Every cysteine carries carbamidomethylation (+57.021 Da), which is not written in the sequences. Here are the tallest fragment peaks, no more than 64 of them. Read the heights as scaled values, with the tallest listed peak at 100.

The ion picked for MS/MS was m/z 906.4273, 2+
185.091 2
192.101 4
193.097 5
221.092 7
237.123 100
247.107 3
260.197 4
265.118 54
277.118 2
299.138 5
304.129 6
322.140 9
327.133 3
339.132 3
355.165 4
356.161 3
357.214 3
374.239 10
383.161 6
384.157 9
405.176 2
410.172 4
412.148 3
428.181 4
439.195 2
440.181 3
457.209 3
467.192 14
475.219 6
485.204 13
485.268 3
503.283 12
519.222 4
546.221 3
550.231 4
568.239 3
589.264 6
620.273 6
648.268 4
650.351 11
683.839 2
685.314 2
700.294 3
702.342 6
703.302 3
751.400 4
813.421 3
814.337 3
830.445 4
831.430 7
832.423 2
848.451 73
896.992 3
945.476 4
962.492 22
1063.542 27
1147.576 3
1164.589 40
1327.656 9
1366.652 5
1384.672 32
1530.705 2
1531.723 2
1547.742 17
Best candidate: TYYGYTTNPTFENLK
Certainty: near certain, 99%
Close rivals: none found
Chemical formula: C84H118N18O27
Calculated monoisotopic mass: 1810.8414 Da
Intensity explained: 89%
Protein match: TldD protein (tldD, O67819)
Residues: 61-75
Measured neutral mass: 1810.840 Da
Residues the ladder does not order: T1-Y2, L14-K15
Identified fragments: 193.10 [int YG-28], 221.09 [int YG], 237.12 [a2], 247.11 [b2-18], 260.20 [y2], 265.12 [b2], 277.12 [int FE], 299.14 [int YY-28], 304.13 [int GYT-18], 322.14 [int GYT], 327.13 [int YY], 357.21 [y3-17], 374.24 [y3], 384.16 [int YYG], 410.17 [b3-18], 428.18 [b3], 457.21 [a4], 467.19 [b4-18], 475.22 [int PTFE], 485.20 [b4], 485.27 [y4-18], 503.28 [y4], 589.26 [int PTFEN], 620.27 [a5], 648.27 [b5], 650.35 [y5], 683.84 [y12-18(2+)], 702.34 [int PTFENL], 751.40 [y6], 830.45 [y7-18], 831.43 [y7-17], 848.45 [y7], 945.48 [y8-17], 962.49 [y8], 1063.54 [y9], 1147.58 [y10-17], 1164.59 [y10], 1327.66 [y11], 1366.65 [y12-18], 1384.67 [y12], 1530.71 [y13-17], 1547.74 [y13]

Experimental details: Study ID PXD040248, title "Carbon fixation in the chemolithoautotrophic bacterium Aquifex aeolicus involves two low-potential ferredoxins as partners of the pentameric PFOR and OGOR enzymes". The sample analysed here came from Aquifex aeolicus. Digestion protease: trypsin. Precursors were fragmented using HCD; instrument: Q Exactive.